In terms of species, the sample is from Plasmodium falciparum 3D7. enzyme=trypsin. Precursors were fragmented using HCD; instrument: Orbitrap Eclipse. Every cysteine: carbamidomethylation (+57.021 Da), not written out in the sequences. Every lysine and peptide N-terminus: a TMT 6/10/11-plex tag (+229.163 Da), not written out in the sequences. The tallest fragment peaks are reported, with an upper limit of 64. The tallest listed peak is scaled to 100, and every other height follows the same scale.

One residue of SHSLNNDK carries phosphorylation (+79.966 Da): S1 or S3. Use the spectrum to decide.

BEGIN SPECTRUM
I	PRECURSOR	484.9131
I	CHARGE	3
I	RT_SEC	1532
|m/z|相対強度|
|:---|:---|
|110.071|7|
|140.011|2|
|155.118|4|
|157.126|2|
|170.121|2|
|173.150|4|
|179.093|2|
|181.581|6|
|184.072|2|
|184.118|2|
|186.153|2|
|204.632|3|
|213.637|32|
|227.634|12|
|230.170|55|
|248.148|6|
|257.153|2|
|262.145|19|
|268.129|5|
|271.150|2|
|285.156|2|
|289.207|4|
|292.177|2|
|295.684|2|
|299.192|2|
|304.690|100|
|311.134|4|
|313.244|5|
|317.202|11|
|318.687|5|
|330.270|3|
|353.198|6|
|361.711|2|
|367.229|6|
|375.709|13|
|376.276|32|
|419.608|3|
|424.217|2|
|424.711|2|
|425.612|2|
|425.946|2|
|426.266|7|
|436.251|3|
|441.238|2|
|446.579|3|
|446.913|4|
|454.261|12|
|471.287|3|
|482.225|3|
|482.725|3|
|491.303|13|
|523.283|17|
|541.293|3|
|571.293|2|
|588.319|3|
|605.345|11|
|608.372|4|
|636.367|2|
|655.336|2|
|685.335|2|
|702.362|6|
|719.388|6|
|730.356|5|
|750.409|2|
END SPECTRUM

S3 bears the modification, and the peptide is SHS[Phospho]LNNDK. Ion(s) b2^2 at 227.634, b1 at 317.202 and b2 at 454.261: match for S3, no match for S1.

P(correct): 99%
Interpreted peaks: y1 376.28; y2 491.30; y3 605.35; y4 719.39; b1 317.20; b2 454.26; b2^2 227.63; b3^2 311.13; y3-NH3 588.32; y4-NH3 702.36; b2-H2O 436.25; b3-H3PO4 523.28; b3-H3PO4^2 262.15; b4-H3PO4 636.37; b4-H3PO4^2 318.69; b5-H3PO4 750.41; b5-H3PO4^2 375.71; a1 289.21; a2 426.27; imm(H) 110.07; whole tag 230.17